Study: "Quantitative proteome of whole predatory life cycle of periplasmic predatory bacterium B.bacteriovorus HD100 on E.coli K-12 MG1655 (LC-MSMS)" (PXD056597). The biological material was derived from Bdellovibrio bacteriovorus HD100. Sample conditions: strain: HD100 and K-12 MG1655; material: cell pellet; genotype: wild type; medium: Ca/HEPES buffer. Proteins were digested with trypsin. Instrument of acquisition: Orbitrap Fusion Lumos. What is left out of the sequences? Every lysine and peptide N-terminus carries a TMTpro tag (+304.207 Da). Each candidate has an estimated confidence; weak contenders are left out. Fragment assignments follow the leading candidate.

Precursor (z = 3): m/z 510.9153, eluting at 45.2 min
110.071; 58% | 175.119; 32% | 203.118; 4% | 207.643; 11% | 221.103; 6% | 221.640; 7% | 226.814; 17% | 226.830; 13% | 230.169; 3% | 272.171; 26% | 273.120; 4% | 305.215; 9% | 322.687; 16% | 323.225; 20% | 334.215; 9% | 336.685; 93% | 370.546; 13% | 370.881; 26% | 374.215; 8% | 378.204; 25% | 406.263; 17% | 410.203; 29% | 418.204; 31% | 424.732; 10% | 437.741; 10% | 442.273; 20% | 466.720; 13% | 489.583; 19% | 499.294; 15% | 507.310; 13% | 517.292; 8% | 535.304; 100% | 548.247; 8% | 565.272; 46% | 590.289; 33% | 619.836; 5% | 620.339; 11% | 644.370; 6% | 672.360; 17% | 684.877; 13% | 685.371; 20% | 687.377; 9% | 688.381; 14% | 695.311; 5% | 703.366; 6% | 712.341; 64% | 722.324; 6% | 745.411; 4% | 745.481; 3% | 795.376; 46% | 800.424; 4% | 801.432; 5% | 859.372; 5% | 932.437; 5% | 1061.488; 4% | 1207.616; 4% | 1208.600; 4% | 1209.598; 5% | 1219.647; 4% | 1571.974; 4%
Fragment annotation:
* 175.119 = y1
* 418.204 = y4
* 565.272 = y5
* 712.341 = y6
* 859.372 = y7
* 406.263 = b1
* 535.304 = b2
* 672.360 = b3
* 336.685 = b3^2+
* 410.203 = b4^2+
* 273.120 = y2-NH3
* 548.247 = y5-NH3
* 695.311 = y6-NH3
* 795.376 = y7-CH4SO
* 932.437 = y8-CH4SO
* 517.292 = b2-H2O
* 507.310 = a2
* 644.370 = a3
* 489.583 = precursor-CH4SO^3+
* 110.071 = H immonium
* 305.215 = tag ion
Candidate: TEHM(ox)FFGADR
P(correct): 99%
Other candidates: n/a
Chemical formula: C61[13C]7H100N16[15N]2O20S
Theoretical neutral mass: 1529.7258 Da
Explained intensity: 59%
Bonds covered: 7 of 9
Observed mass: 1529.724 Da
Stretches of unproven order: G7-D9